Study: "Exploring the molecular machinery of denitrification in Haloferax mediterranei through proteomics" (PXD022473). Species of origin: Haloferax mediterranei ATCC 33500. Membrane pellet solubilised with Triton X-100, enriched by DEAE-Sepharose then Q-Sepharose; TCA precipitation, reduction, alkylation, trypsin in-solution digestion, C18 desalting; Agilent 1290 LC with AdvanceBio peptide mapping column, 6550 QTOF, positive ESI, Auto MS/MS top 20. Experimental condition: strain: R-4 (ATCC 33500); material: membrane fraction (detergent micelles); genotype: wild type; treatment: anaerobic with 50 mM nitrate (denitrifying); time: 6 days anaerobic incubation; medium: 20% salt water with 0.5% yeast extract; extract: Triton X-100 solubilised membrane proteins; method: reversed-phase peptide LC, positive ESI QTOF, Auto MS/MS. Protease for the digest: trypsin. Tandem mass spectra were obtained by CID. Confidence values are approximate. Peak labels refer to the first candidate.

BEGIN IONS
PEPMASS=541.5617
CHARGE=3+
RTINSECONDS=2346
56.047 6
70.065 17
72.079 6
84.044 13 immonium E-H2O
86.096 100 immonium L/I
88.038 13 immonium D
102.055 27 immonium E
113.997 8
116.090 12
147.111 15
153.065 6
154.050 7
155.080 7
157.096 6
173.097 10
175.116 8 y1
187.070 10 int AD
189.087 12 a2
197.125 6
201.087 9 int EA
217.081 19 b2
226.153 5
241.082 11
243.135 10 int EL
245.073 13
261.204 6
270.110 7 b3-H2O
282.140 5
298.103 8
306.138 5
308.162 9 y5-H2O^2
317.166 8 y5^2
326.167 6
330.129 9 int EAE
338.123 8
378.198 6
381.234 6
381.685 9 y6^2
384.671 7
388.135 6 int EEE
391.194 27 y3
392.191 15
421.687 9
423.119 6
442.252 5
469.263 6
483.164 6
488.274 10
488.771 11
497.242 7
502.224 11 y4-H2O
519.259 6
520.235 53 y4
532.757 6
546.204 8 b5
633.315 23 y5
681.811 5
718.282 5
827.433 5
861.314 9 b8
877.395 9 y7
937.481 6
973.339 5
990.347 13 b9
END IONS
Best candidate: SEAEEEADELESER, 0.99
Modifications: none; Chemical formula: C63H99N17O33; Monoisotopic mass: 1621.6591 Da; Error: +2.6 ppm; Intensity explained: 58%; Backbone bonds with an ion: 8 of 13; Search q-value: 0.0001; Protein's organism: Haloferax mediterranei; Neutral mass: 1621.663 Da